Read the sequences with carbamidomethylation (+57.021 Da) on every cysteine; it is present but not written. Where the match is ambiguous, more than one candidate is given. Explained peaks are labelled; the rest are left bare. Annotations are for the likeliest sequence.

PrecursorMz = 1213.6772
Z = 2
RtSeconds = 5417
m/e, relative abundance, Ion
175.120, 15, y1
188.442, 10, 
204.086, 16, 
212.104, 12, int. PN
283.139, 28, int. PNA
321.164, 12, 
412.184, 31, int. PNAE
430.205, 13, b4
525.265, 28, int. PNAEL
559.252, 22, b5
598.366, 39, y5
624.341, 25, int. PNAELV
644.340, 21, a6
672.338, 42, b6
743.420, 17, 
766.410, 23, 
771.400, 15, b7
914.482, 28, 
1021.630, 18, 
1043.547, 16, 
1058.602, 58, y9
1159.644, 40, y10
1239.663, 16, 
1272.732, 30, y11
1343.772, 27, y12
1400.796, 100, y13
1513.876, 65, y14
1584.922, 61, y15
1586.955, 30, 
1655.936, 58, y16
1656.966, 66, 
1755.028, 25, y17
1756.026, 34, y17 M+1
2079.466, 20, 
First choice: FPNAELVAALGALTPVYTPLNVR
P(correct): 99%
PTMs: none
Chemical formula: C113H180N28O31
Theoretical neutral mass: 2425.3369 Da
Share of listed intensity explained: 74%
Precursor neutral mass: 2425.340 Da

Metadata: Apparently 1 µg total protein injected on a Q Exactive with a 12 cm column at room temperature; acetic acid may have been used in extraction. The peptides come from proteins digested with trypsin. Spectra were acquired by HCD fragmentation.